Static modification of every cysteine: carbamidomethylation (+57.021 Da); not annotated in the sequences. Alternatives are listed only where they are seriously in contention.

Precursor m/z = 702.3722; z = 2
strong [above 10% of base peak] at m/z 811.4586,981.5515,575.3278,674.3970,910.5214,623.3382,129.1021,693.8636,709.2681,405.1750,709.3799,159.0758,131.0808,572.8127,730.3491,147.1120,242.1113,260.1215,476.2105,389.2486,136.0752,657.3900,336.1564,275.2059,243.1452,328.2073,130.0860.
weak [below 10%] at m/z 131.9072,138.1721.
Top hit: SATYAVHVWNKK
ID confidence: 99%
PTMs: none | Calculated monoisotopic mass: 1402.7357 Da | Explained intensity: 88% | Cleavages seen: 10 of 11 | Observed mass: 1402.730 Da
Peaks accounted for:
y1-H2O: 129.10
y1-NH3: 130.09
a2: 131.08
imm. Y: 136.08
y1: 147.11
b2: 159.08
b3-H2O: 242.11
internal-NK: 243.15
b3: 260.12
y2: 275.21
internal-ATY: 336.16
y3: 389.25
b4-H2O: 405.18
b5-H2O: 476.21
y9++: 572.81
y4: 575.33
y10++: 623.34
y5: 674.40
p-NH3++: 693.86
b7: 730.35
y6: 811.46
y7: 910.52
y8: 981.55

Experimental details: The analysed material came from Homo sapiens. The experiment used HCD for fragmentation.